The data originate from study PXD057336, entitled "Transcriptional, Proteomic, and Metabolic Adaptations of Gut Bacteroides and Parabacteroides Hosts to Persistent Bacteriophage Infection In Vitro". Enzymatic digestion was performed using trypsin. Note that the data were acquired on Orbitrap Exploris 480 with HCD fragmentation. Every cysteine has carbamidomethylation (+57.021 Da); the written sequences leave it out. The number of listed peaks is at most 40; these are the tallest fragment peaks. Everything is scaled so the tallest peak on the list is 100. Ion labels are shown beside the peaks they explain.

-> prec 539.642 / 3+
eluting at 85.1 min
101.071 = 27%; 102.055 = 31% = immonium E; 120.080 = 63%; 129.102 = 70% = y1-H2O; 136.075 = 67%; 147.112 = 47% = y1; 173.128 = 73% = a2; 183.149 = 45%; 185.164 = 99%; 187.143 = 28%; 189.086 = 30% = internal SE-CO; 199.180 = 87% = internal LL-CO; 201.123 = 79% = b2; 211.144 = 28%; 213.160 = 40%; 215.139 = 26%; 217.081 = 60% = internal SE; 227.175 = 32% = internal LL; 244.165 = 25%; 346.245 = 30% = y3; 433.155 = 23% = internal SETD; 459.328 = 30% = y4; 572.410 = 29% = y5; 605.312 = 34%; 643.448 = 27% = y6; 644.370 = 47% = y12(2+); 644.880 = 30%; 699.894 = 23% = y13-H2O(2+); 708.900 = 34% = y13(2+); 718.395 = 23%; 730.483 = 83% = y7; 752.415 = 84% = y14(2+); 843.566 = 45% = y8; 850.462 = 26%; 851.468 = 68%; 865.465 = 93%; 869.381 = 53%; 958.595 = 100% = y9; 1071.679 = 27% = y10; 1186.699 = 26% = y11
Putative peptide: LSETDIDLSALLAKK, 99%
PTMs: none
Elemental formula: C71H125N17O25
Backbone bonds with an ion: 13 of 14
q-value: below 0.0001
Precursor neutral mass: 1615.904 Da